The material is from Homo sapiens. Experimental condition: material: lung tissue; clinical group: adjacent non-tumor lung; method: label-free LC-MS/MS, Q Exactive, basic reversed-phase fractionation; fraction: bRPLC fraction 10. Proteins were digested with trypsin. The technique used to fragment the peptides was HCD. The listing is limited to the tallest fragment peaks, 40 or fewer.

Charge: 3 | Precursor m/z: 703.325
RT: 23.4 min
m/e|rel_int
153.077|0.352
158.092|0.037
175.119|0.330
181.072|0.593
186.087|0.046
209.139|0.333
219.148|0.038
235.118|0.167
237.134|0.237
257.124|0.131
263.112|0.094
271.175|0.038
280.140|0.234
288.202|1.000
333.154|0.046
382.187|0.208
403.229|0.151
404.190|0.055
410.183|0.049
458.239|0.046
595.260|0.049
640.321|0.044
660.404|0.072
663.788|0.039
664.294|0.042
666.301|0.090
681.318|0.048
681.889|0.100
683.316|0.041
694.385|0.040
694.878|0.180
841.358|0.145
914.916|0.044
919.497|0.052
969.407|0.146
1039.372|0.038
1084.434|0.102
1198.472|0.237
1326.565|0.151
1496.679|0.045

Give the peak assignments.
153.077 (a1), 158.092 (y1-17), 175.119 (y1), 181.072 (b1), 186.087 (internal GQ), 257.124 (internal GQA), 271.175 (y2-17), 280.140 (b2), 288.202 (y2), 333.154 (internal FGQ), 403.229 (y3), 404.190 (internal FGQA), 595.260 (b5-17), 663.788 (y10^2+), 664.294 (y5-17), 666.301 (b6-17), 681.318 (y5), 914.916 (y15^2+), 969.407 (y7), 1084.434 (y8), 1198.472 (y9), 1326.565 (y10), 1496.679 (y12)

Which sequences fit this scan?
[Carbamyl]-HVFGQAVKNDQC[Carbamidomethyl]YDDIR
Reliability: near certain, 99%

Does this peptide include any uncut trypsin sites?
1 missed: after K8.

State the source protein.
Coronin-1C (CORO1C, Q9ULV4), residues 12 to 28.